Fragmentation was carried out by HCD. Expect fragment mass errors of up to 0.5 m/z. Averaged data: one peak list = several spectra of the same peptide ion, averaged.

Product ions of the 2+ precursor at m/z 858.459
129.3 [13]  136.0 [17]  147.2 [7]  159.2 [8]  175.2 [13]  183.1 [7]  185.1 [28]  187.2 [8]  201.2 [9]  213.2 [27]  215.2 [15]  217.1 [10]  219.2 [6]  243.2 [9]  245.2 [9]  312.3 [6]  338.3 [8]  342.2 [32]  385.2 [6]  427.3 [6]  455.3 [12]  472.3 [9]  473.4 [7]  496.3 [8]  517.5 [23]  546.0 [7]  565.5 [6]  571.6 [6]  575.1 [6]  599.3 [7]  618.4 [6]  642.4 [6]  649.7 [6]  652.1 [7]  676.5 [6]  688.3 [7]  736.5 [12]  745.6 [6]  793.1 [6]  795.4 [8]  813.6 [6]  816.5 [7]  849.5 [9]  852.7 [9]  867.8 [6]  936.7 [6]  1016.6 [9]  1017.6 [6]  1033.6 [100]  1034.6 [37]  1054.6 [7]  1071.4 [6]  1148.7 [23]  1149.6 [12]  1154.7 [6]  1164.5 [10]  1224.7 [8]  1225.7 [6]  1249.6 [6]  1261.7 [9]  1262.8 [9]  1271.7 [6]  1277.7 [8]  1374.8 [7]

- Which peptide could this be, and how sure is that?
  LVELLDPSLHNYFR
Probability: 0.99
Other contenders: none

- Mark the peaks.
    175.2 y1
  185.1 a2
  213.2 b2
  342.2 b3
  427.3 a4
  455.3 b4
  517.5 y8++
  575.1 y9++
  599.3 y4
  736.5 y5
  936.7 y7
  1016.6 y8-NH3
  1017.6 y8-NH3 M+1
  1033.6 y8
  1034.6 y8 M+1
  1148.7 y9
  1149.6 y9 M+1
  1261.7 y10
  1262.8 y10 M+1
  1374.8 y11